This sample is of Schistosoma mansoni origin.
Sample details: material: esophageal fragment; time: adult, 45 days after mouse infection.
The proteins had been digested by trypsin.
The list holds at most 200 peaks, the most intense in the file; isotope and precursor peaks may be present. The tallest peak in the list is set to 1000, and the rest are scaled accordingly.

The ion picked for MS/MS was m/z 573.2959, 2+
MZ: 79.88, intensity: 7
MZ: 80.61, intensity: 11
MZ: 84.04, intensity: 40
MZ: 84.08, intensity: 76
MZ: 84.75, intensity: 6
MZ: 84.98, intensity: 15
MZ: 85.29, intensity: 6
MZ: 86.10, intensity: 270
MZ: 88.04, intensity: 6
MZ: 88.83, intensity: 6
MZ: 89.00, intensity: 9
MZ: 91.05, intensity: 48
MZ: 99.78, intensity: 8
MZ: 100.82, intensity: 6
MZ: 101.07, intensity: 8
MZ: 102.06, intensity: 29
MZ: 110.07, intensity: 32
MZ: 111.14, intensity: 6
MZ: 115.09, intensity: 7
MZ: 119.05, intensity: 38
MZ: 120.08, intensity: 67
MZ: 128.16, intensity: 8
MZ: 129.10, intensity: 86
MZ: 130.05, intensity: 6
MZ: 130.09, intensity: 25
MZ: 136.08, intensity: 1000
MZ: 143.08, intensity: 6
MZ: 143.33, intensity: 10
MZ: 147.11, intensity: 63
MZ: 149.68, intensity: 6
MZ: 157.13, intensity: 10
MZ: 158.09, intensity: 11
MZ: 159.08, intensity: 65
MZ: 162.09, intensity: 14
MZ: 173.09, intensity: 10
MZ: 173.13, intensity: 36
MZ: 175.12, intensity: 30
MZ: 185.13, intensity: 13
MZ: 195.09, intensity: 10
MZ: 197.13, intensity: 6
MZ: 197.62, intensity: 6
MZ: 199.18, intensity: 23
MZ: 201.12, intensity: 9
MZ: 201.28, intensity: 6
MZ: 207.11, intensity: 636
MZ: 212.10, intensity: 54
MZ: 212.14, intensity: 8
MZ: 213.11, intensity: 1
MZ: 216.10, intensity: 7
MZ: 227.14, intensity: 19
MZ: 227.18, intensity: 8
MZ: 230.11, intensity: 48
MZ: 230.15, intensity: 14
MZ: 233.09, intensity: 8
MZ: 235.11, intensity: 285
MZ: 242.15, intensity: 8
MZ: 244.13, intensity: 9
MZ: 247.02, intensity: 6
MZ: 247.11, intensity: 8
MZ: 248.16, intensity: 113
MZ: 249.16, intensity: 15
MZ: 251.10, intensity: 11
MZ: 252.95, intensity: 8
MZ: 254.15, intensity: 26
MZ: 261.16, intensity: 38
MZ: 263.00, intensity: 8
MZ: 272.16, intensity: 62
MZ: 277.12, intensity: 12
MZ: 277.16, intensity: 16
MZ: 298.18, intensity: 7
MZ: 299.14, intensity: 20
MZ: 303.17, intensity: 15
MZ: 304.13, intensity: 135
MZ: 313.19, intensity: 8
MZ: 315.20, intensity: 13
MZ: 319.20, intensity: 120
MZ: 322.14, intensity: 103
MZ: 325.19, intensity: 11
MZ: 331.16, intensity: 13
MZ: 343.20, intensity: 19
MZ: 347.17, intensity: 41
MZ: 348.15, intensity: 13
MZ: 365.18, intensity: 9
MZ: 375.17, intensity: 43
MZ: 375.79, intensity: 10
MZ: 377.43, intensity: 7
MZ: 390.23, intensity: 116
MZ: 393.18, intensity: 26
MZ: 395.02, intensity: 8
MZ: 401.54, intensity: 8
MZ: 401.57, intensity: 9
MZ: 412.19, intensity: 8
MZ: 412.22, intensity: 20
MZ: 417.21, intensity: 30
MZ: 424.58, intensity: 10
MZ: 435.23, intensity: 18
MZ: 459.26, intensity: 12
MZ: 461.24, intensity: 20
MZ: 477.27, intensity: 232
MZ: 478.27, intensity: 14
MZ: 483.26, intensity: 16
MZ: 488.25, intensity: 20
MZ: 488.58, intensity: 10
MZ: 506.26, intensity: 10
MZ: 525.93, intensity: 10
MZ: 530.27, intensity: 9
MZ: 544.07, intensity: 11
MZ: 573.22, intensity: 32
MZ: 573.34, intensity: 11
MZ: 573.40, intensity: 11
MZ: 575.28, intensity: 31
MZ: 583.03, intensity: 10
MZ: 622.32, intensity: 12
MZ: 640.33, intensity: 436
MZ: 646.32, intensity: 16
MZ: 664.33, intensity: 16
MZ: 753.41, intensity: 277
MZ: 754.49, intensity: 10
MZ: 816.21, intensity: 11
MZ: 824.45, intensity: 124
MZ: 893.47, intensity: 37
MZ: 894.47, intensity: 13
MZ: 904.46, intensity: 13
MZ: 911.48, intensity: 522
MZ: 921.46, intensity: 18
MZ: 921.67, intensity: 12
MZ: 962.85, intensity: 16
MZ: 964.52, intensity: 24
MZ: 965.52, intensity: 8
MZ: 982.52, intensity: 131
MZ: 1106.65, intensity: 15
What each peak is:
immonium K-NH3: 84.08
immonium L/I: 86.10
AA-CO internal: 115.09
y1-H2O: 129.10
y1-NH3: 130.09
immonium Y: 136.08
AA internal: 143.08
y1: 147.11
AL-CO internal: 157.13
AS internal: 159.08
AT internal: 173.09
AL internal: 185.13
a2: 207.11
ASA-H2O internal: 212.10
ASA-H2O internal+i: 213.11
ASA internal: 230.11
y2-H2O: 230.15
YS-H2O internal: 233.09
b2: 235.11
AAT internal: 244.13
y2: 248.16
LY-CO internal: 249.16
YS internal: 251.10
SAL-H2O internal: 254.15
SAL internal: 272.16
LY internal: 277.16
b3-H2O: 304.13
y3: 319.20
b3: 322.14
SAAT internal: 331.16
ASAL internal: 343.20
a4: 365.18
b4-H2O: 375.17
y4: 390.23
b4: 393.18
SALY internal: 435.23
y5-H2O: 459.26
y5: 477.27
a5: 478.27
b5-H2O: 488.25
b5: 506.26
y6-H2O: 622.32
y6: 640.33
y7: 753.41
y8: 824.45
y9-H2O: 893.47
y9-H2O+i: 894.47
y9: 911.48
y10-H2O: 964.52
y10-H2O+i: 965.52
y10: 982.52
Interpretation: YASALYSAATK, 99%
Modified residues: none; Precursor error: +0.7 ppm; Cleavages seen: 10 of 10; Protein match: Oligomycin sensitivity conferral protein (G4LWT1); Position in protein: 32-42; Organism: Schistosoma mansoni; Observed mass: 1144.577 Da; Order not fixed by the main ion series: none